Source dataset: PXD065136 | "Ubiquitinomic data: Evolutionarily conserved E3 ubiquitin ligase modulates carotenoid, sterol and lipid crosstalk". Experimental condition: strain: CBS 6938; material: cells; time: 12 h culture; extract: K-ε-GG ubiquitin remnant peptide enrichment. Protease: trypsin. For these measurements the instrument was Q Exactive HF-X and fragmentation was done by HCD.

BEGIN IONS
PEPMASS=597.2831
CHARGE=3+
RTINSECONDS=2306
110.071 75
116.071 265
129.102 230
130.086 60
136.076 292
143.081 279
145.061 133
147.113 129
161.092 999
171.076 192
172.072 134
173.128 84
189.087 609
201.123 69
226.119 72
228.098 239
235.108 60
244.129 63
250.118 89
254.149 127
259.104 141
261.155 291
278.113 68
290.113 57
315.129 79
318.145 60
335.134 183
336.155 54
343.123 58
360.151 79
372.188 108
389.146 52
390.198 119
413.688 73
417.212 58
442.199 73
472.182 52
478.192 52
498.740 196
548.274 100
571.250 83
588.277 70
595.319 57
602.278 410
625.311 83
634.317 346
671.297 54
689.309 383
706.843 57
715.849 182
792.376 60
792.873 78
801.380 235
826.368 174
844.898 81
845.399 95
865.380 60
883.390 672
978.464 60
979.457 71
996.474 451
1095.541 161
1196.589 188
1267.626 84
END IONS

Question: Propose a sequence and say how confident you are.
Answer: TSGNYATVIGHSPDENK [secure]

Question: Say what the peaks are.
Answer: 147.113 is y1; 261.155 is y2; 390.198 is y3; 602.278 is y5; 689.309 is y6; 826.368 is y7; 413.688 is y7^2+; 883.390 is y8; 442.199 is y8^2+; 996.474 is y9; 498.740 is y9^2+; 1095.541 is y10; 548.274 is y10^2+; 1196.589 is y11; 1267.626 is y12; 634.317 is y12^2+; 715.849 is y13^2+; 801.380 is y15^2+; 844.898 is y16^2+; 189.087 is b2; 360.151 is b4; 129.102 is y1-H2O; 130.086 is y1-NH3; 244.129 is y2-NH3; 372.188 is y3-H2O; 671.297 is y6-H2O; 336.155 is y6-H2O^2+; 865.380 is y8-H2O; 978.464 is y9-H2O; 625.311 is y12-H2O^2+; 706.843 is y13-H2O^2+; 792.376 is y15-H2O^2+; 792.873 is y15-NH3^2+; 171.076 is b2-H2O; 228.098 is b3-H2O; 343.123 is b4-NH3; 161.092 is a2; 145.061 is int SG; 172.072 is int GN; 173.128 is int TV-CO; 201.123 is int TV; 235.108 is int YA; 250.118 is int NY-CO; 259.104 is int SGN; 278.113 is int NY; 335.134 is int GNY; 110.071 is H immonium; 136.076 is Y immonium; 845.399 is y16^2+ isotope

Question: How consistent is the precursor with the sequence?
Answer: Referenced to the computed m/z of 597.2832, the error is -0.2 ppm.

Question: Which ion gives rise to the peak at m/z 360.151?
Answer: The annotation at m/z 360.151 is b4, which stands for the first 4 residues (TSGN), charge 1+.

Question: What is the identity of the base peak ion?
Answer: The peak at m/z 161.092 is a2: the first 2 residues (TS), charge 1+, minus CO.